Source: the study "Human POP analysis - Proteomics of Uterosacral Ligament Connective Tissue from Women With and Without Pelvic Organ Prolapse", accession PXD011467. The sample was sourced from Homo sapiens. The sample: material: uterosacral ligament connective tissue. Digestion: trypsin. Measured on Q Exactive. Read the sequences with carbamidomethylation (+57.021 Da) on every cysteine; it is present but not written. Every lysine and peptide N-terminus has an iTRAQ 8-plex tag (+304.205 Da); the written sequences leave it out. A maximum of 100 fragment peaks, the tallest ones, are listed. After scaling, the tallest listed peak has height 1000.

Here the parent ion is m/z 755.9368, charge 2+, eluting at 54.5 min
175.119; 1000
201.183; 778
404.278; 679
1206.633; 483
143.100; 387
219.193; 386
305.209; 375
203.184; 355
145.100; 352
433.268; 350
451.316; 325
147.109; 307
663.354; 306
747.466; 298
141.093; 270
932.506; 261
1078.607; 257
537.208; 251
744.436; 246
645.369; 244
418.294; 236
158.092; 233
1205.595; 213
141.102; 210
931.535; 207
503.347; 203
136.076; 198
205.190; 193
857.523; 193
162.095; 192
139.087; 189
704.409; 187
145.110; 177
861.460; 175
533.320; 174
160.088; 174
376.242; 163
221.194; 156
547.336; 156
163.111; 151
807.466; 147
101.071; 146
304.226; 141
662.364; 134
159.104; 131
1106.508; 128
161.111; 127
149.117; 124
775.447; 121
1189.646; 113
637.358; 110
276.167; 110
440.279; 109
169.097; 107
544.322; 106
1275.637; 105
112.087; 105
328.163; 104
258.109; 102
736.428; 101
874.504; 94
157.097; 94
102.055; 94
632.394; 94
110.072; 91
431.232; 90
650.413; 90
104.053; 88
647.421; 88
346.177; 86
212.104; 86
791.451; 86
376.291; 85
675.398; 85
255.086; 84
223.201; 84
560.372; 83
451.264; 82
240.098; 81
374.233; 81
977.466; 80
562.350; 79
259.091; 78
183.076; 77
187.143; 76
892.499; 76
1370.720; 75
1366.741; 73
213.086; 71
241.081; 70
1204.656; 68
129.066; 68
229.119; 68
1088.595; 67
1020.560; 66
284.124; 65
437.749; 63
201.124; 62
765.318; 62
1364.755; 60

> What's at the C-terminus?
R, that is, arginine.

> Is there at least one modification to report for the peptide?
No, none to report.

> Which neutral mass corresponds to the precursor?
The m/z less the proton mass (1.00728), all multiplied by 2, is 1509.859 Da.

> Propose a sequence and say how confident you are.
QFGVAPFTIAR
Estimated confidence: 99%

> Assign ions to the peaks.
175.119 y1 +R; 704.409 y6; 775.447 y7 +A; 874.504 y8 +V; 931.535 y9 +G; 1078.607 y10 +F; 433.268 b1 +Q; 637.358 b3 +FG; 736.428 b4 +V; 807.466 b5 +A; 158.092 y1-NH3; 101.071 immonium Q; 112.087 immonium R-NH3
Probably co-isolated: VVGSSGTQEASVLVTIQQR/3 at m/z 755.09, with 503.347 b2; 544.322 y4; 560.372 b3; 645.369 y5; 744.436 y6; 791.451 b6; 857.523 y7; 892.499 b7; 1020.560 b8